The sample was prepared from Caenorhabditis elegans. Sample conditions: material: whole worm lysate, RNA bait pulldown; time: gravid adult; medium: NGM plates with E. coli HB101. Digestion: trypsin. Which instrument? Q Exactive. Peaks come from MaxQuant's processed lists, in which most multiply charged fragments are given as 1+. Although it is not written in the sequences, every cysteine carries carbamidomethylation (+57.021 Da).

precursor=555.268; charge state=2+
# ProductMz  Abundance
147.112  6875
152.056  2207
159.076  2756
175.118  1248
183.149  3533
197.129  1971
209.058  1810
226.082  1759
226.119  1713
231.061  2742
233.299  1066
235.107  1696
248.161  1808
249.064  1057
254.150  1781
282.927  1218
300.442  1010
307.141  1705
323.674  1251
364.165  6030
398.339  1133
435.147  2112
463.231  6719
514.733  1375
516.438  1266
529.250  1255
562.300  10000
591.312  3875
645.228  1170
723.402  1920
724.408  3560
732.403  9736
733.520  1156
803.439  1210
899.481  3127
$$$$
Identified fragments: 147.11: y1, 307.14: y2, 364.17: y3, 463.23: y4, 562.30: y5, 732.40: y7, 231.06: b2, 435.15: b4
Top candidate: DDFGIVVGCK [99%]
Formula: C48H76N12O16S | Monoisotopic mass: 1108.5223 Da | Bonds covered: 8 of 9 | Protein match: Tight junction protein ZO-1 (zoo-1, Q8I103) | Species: Caenorhabditis elegans | Stretches of unproven order: none